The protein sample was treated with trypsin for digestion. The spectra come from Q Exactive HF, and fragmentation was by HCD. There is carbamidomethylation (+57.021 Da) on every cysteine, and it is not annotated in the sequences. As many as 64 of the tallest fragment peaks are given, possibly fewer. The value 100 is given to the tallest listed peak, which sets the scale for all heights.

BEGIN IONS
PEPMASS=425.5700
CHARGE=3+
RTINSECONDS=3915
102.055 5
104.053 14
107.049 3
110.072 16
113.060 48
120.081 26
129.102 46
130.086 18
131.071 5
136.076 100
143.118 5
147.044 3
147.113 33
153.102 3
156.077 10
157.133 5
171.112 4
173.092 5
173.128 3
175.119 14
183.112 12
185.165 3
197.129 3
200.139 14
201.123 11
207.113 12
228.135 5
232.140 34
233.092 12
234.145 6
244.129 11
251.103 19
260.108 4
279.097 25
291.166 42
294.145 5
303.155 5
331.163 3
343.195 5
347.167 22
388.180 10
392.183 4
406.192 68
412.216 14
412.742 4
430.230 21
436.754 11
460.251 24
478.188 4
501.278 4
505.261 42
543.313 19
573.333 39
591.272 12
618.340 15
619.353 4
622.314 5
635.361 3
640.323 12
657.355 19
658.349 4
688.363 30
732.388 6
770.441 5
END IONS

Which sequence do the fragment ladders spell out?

The precursor at m/z 425.5700 with charge 3+ has a neutral mass of 1273.688 Da.

y series, C-terminal end first, starting from the mass of water plus a proton (19.018):
y1 147.113: +128.095 = K
y2 234.145: +87.032 = S
y3 291.166: +57.021 = G
y4 406.192: +115.026 = D
y5 505.261: +99.069 = V
y6 618.340: +113.079 = L/I
y7 732.388: +114.048 = N
From the last y ion to the whole peptide (MH+): 542.31 = a gap that this step does not resolve

b ions, from the N-terminus, starting at a proton (1.007):
b2 244.129: +243.122 = perhaps D + K, or R + S (order unknown)
b3 343.195: +99.066 = V
b4 430.230: +87.035 = S
b5 543.313: +113.083 = L/I
b6 657.355: +114.042 = N
b7 770.441: +113.086 = L/I

Combined: <gap 243.122>VSLNLVDGSK. These steps give only the mass of each gap. Mass does not tell L from I, so L stands for either.

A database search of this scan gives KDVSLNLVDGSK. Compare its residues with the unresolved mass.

- KD: calculated 243.122, observed 243.122
The whole peptide comes to 1273.688 Da, against 1273.688 measured.

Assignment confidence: 99%
Peak labels: y1 = 147.113; y2 = 234.145; y3 = 291.166; y4 = 406.192; y5 = 505.261; y6 = 618.340; y7 = 732.388; b2 = 244.129; b3 = 343.195; b4 = 430.230; b5 = 543.313; b6 = 657.355; b7 = 770.441; y1-H2O = 129.102; y1-NH3 = 130.086; y4-H2O = 388.180; b4-H2O = 412.216